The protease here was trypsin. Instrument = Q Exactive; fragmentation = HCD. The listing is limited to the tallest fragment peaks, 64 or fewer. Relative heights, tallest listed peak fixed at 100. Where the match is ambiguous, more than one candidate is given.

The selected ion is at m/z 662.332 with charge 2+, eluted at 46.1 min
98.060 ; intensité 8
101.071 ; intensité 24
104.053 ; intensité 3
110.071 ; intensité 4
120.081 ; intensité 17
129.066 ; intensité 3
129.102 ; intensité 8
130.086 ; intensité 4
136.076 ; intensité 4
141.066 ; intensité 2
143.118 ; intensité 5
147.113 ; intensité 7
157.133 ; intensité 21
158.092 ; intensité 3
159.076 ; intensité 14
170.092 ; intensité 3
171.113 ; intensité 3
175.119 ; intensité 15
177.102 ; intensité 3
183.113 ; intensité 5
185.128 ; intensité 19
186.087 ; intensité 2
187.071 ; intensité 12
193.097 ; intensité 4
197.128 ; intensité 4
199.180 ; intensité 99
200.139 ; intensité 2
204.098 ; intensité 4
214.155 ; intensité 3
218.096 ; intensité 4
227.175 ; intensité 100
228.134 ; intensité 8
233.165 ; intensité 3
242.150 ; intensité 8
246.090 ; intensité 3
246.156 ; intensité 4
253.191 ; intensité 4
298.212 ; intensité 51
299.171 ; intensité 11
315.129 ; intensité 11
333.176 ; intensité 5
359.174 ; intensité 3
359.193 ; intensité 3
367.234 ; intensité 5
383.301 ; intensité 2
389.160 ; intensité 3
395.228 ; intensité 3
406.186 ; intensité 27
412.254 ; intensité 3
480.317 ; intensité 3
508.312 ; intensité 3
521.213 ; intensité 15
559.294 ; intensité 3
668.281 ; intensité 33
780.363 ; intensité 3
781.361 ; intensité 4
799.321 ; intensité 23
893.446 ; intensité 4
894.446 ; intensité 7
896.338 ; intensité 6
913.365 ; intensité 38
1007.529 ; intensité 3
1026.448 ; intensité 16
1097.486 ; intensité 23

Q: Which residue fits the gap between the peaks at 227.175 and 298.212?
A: Spacing 71.037 -> alanine (A), residue mass 71.037.

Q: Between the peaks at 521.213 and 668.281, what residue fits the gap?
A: Peak-to-peak difference 147.068; matches phenylalanine (F), residue mass 147.068.

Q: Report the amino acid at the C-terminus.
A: Arginine (R).

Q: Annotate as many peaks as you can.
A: 104.053 is imm(M), 120.081 is imm(F), 157.133 is int LA-CO, 158.092 is y_1-NH3, 175.119 is y_1, 185.128 is int LA, 199.180 is a_2, 200.139 is int LN-CO, 218.096 is int NM-CO, 227.175 is b_2, 228.134 is int LN, 246.090 is int NM, 246.156 is y_2, 298.212 is b_3, 299.171 is int ALN, 359.174 is int LNM, 389.160 is y_3-NH3, 406.186 is y_3, 412.254 is int LALN, 508.312 is b_5-NH3, 521.213 is y_4, 668.281 is y_5, 799.321 is y_6, 896.338 is y_7-NH3, 913.365 is y_7, 1026.448 is y_8, 1097.486 is y_9

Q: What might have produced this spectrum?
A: LLALNMFDC(cam)AR
Reliability: 99%
Also possible: -

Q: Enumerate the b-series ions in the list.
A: b2 and b3.

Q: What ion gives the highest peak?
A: m/z 227.175 is due to b_2, that is, the first 2 residues (LL), charge 1+.

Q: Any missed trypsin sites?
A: The peptide contains none.